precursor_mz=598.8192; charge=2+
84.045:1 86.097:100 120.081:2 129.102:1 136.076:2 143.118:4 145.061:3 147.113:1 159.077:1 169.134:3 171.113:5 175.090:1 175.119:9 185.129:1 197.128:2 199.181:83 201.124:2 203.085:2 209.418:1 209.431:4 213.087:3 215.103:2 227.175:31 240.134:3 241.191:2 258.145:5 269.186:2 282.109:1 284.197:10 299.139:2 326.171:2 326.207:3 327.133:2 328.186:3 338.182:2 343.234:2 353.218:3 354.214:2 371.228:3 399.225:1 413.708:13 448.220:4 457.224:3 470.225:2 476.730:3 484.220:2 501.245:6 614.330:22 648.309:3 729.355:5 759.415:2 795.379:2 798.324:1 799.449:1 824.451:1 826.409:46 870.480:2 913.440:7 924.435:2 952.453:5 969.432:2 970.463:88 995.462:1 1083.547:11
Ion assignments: y1+ +R = 175.119, y2+ +Y = 338.182, y3+ +Y = 501.245, y4+ +I = 614.330, y5+ +D = 729.355, y6+ +P = 826.409, y6++ = 413.708, y7+ +S = 913.440, y7++ = 457.224, y8+ +G = 970.463, y9+ +L = 1083.547, b2+ +LL = 227.175, b3+ +G = 284.197, b4+ +S = 371.228, y3-NH3+ = 484.220, y7-H2O++ = 448.220, y8-H2O+ = 952.453, y8-H2O++ = 476.730, b4-H2O+ = 353.218, a2+ = 199.181, a4+ = 343.234, int. LG-CO = 143.118, int. GS = 145.061, int. LG = 171.113, int. PD = 213.087, int. LGS-H2O = 240.134, int. LGS = 258.145, int. YY-CO = 299.139, int. PDI = 326.171, int. YY = 327.133, immonium L/I = 86.097, immonium Y = 136.076
First choice: LLGSPDIYYR
Match confidence: 99%
Modified residues: none
Chemical formula: C56H85N13O16
Calculated mass: 1195.6237 Da
Error: +0.1 ppm
Backbone bonds with an ion: 9 of 9
Protein match: Glycogen operon protein GlgX (glgX, P72691)
Protein positions: 439-448
Stretches of unproven order: none

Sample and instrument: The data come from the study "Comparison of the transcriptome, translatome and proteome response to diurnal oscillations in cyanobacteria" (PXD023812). The sample was obtained from Synechocystis sp. PCC 6803 substr. GT-I. The sample: strain: PCC 6803 substrain GT-I; material: cells; medium: BG-11; setting: turbidostat photobioreactor, artificial day-night light regime, 7% CO2. Digestion was done with trypsin. Data were collected with HCD fragmentation on Q Exactive HF.